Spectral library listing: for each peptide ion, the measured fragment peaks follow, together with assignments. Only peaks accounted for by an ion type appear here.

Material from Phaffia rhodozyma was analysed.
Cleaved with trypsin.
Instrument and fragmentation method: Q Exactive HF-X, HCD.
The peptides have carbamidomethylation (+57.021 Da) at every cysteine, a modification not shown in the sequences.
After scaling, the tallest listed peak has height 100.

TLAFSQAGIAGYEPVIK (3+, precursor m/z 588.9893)
Mz 120.081 | h 32.4 | ann imm. F; Mz 129.102 | h 22.9 | ann y1-H2O+; Mz 130.086 | h 21.5 | ann y1-NH3+;
Mz 136.076 | h 36.4 | ann imm. Y; Mz 147.113 | h 47.1 | ann y1+; Mz 187.144 | h 93.8 | ann a2+;
Mz 197.129 | h 22.9 | ann b2-H2O+; Mz 215.139 | h 44.3 | ann b2+; Mz 257.124 | h 100.0 | ann int QAG;
Mz 260.196 | h 23.9 | ann y2+; Mz 286.176 | h 18.8 | ann b3+; Mz 456.318 | h 81.4 | ann y4+;
Mz 567.347 | h 14.9 | ann y5-H2O+; Mz 585.360 | h 14.7 | ann y5+; Mz 748.424 | h 19.5 | ann y6+;
Mz 758.382 | h 18.7 | ann b8-H2O+; Mz 776.394 | h 15.1 | ann b8+; Mz 805.445 | h 77.5 | ann y7+;
Mz 876.482 | h 59.4 | ann y8+
Match confidence: very strong, 99%

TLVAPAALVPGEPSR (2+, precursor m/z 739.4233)
Mz 141.102 | h 12.4 | ann int AP-CO; Mz 169.097 | h 17.5 | ann int AP; Mz 175.119 | h 5.1 | ann y1+;
Mz 187.144 | h 33.6 | ann a2+; Mz 215.139 | h 71.8 | ann b2+; Mz 240.134 | h 14.7 | ann int APA;
Mz 268.165 | h 6.5 | ann int VAP; Mz 314.207 | h 51.4 | ann b3+; Mz 353.218 | h 22.9 | ann int PAAL;
Mz 359.204 | h 12.6 | ann y3+; Mz 385.244 | h 12.1 | ann b4+; Mz 452.286 | h 13.2 | ann int PAALV;
Mz 547.304 | h 9.6 | ann y11++; Mz 625.294 | h 4.8 | ann y6-NH3+; Mz 642.320 | h 87.1 | ann y6+;
Mz 741.388 | h 26.8 | ann y7+; Mz 854.473 | h 18.0 | ann y8+; Mz 925.512 | h 14.6 | ann y9+;
Mz 996.548 | h 10.5 | ann y10+; Mz 1093.600 | h 100.0 | ann y11+; Mz 1164.637 | h 23.8 | ann y12+;
Mz 1263.702 | h 7.6 | ann y13+
Match confidence: very strong, 99%

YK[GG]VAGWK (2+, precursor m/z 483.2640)
Mz 129.102 | h 87.9 | ann y1-H2O+; Mz 130.086 | h 26.7 | ann y1-NH3+; Mz 136.076 | h 100.0 | ann imm. Y;
Mz 147.113 | h 60.8 | ann y1+; Mz 159.092 | h 47.3 | ann imm. W; Mz 390.214 | h 28.5 | ann y3+;
Mz 461.251 | h 41.4 | ann y4+; Mz 543.289 | h 16.9 | ann y5-NH3+; Mz 560.318 | h 95.1 | ann y5+;
Mz 802.456 | h 21.1 | ann y6+
Match confidence: very strong, 99%

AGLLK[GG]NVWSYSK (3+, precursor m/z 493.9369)
Mz 129.066 | h 14.5 | ann b2+; Mz 129.102 | h 54.6 | ann y1-H2O+; Mz 130.087 | h 32.6 | ann y1-NH3+;
Mz 136.076 | h 24.5 | ann imm. Y; Mz 147.113 | h 46.8 | ann y1+; Mz 159.092 | h 69.5 | ann imm. W;
Mz 171.113 | h 18.3 | ann int GL; Mz 234.145 | h 52.0 | ann y2+; Mz 242.150 | h 56.4 | ann b3+;
Mz 397.208 | h 33.0 | ann y3+; Mz 484.239 | h 88.8 | ann y4+; Mz 670.319 | h 100.0 | ann y5+;
Mz 711.413 | h 19.9 | ann b6+; Mz 769.386 | h 14.9 | ann y6+; Mz 883.426 | h 16.3 | ann y7+
Match confidence: very strong, 99%

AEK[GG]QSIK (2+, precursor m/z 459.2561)
Mz 129.102 | h 69.0 | ann y1-H2O+; Mz 130.086 | h 35.5 | ann y1-NH3+; Mz 147.113 | h 74.8 | ann y1+;
Mz 173.092 | h 100.0 | ann a2+; Mz 201.087 | h 44.0 | ann b2+; Mz 347.228 | h 32.8 | ann y3+;
Mz 359.216 | h 16.6 | ann y5++; Mz 414.732 | h 28.7 | ann y6-H2O++; Mz 425.214 | h 34.8 | ann b3-H2O+;
Mz 443.225 | h 19.6 | ann b3+; Mz 475.287 | h 31.6 | ann y4+; Mz 717.430 | h 87.1 | ann y5+
Match confidence: very strong, 98%